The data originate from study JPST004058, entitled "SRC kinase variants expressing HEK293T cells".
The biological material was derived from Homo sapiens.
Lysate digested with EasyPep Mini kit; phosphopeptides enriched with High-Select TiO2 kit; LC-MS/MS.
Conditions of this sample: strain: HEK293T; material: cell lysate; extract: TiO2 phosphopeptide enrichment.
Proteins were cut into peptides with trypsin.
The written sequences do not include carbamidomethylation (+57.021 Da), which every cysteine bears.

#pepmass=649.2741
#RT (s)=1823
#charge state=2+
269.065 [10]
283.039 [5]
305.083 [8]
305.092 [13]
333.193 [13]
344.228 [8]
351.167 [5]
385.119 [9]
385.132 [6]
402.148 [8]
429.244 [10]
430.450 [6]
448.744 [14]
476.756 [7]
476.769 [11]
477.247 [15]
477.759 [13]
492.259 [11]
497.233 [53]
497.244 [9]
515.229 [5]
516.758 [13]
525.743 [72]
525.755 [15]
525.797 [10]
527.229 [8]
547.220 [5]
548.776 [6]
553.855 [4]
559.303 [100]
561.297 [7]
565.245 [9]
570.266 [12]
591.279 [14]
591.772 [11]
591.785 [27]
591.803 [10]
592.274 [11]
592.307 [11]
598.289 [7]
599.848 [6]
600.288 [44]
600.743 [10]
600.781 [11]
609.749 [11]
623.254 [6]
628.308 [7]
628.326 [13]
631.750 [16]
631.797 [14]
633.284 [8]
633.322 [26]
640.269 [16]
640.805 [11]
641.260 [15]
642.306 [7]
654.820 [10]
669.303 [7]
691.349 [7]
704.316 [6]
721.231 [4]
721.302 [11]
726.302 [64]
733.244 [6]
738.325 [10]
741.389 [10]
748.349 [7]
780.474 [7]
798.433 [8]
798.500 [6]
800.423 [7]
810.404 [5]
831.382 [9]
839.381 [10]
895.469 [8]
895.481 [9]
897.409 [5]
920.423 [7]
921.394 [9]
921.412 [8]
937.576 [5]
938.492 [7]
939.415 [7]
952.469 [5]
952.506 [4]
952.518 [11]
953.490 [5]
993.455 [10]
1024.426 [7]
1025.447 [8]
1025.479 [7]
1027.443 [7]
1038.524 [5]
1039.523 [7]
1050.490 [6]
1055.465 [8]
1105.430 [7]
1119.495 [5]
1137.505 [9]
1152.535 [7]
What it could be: {"CSGPGLS[Phospho]PGMVR": "99%"}
Elemental formula: C49H85N16O19PS2
Explained intensity: 42%
Cleavages seen: 7 of 11
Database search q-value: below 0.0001
Protein match: Filamin-A (FLNA, P21333)
Species: Homo sapiens
Measured neutral mass: 1296.534 Da
Peak labels:
- 559.303: y5
- 726.302: y6
- 839.381: y7
- 993.455: y9
- 497.233: y9++
- 1050.490: y10
- 525.743: y10++
- 1137.505: y11
- 305.092: b3
- 402.148: b4
- 628.326: y6-H3PO4
- 798.433: y8-H3PO4
- 895.481: y9-H3PO4
- 952.506: y10-H3PO4
- 476.756: y10-H3PO4++
- 1039.523: y11-H3PO4
- 1119.495: y11-H2O
- 641.260: b7-H3PO4
- 721.231: b7-H2O
- 738.325: b8-H3PO4
- 1025.447: b11-H3PO4
- 1105.430: b11-H2O
- 600.288: precursor-H3PO4++
- 640.269: precursor-H2O++